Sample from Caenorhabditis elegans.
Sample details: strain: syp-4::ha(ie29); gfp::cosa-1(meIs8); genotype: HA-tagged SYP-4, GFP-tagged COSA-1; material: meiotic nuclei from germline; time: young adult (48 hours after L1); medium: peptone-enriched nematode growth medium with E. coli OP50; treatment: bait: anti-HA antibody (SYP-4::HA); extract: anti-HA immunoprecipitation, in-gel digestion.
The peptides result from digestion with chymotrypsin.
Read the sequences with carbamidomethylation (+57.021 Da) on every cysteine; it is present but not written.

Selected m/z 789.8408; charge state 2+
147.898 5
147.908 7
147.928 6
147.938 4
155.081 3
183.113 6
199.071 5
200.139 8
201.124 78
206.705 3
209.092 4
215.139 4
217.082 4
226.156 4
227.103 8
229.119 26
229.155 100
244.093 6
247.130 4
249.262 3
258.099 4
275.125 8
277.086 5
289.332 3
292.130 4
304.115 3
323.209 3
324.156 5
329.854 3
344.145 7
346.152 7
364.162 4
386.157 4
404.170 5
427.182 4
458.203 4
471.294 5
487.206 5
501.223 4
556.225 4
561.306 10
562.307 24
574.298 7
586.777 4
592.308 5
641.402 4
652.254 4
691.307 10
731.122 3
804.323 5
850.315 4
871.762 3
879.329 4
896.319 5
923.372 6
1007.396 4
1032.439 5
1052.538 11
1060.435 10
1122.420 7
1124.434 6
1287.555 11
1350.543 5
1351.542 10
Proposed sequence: DLDTEM[+15.9949]EHHPEPL (0.99)
PTMs: oxidation on M6; Formula: C66H99N17O26S; Theoretical neutral mass: 1577.6668 Da; Precursor error: +0.2 ppm; Matched intensity: 59%; Precursor neutral mass: 1577.667 Da; Order taken from the database: D1-L2, T4-E7, P10-E11, P12-L13
Peak labels: int(DT-H2O) 199.071; a2 201.124; int(PE-H2O) 209.092; int(DT) 217.082; int(PE) 227.103; b2 229.119; y2 229.155; int(HH-CO) 247.130; int(HH) 275.125; int(EM[+15.9949]) 277.086; int(PEP) 324.156; b3 344.145; int(HPE-H2O) 346.152; int(HPE) 364.162; int(EHH-H2O) 386.157; int(EHH) 404.170; b4-H2O 427.182; int(EHHP) 501.223; b5-H2O 556.225; y5-H2O 574.298; y5 592.308; b7 850.315; b8-CH4SO 923.372; b9-CH4SO 1060.435; b9 1124.434